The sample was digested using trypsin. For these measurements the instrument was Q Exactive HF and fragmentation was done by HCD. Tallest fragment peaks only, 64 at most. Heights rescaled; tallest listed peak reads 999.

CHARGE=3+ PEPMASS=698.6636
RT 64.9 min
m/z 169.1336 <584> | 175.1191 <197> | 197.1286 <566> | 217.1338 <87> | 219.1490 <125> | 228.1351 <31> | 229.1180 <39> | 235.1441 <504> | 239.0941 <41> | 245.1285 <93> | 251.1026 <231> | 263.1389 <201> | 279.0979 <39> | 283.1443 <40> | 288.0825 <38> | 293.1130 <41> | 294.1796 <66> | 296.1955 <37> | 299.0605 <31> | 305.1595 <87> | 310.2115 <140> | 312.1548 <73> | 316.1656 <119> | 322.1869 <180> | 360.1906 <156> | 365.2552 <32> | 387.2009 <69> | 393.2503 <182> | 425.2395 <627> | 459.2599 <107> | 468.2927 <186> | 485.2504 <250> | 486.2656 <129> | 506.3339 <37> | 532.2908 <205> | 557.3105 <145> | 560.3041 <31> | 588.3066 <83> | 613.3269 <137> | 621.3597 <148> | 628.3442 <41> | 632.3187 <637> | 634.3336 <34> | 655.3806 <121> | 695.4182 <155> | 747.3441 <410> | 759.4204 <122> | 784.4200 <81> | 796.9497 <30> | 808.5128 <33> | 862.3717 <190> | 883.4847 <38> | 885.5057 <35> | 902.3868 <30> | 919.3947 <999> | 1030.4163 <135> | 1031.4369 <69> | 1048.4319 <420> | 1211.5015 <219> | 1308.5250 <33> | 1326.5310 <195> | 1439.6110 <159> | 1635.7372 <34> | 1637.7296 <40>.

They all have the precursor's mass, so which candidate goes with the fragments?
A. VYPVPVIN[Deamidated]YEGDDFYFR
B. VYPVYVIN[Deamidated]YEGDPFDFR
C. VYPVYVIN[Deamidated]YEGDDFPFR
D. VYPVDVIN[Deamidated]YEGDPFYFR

Best fit: A
A count of matched b and y ions gives 17 for A, 6 for B, 6 for C and 8 for D.

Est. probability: 0.90
Marked peaks: 175.12 -> y1 +R, 322.19 -> y2 +F, 485.25 -> y3 +Y, 632.32 -> y4 +F, 747.34 -> y5 +D, 862.37 -> y6 +D, 919.39 -> y7 +G, 1048.43 -> y8 +E, 1211.50 -> y9 +Y, 1326.53 -> y10 +N[Deamidated], 1439.61 -> y11 +I, 1635.74 -> y13 +PV, 263.14 -> b2 +VY, 360.19 -> b3 +P, 459.26 -> b4 +V, 655.38 -> b6 +PV, 883.48 -> b8 +IN[Deamidated], 305.16 -> y2-NH3, 1030.42 -> y8-H2O, 1308.53 -> y10-H2O, 245.13 -> b2-H2O, 235.14 -> a2, 169.13 -> int PV-CO, 197.13 -> int PV, 229.12 -> int IN[Deamidated], 251.10 -> int N[Deamidated]Y-CO, 279.10 -> int N[Deamidated]Y, 288.08 -> int GDD, 293.11 -> int YE, 294.18 -> int PVP, 296.20 -> int VPV, 310.21 -> int PVI, 393.25 -> int PVPV, 425.24 -> int PVIN[Deamidated], 506.33 -> int PVPVI, 588.31 -> int PVIN[Deamidated]Y, 621.36 -> int PVPVIN[Deamidated]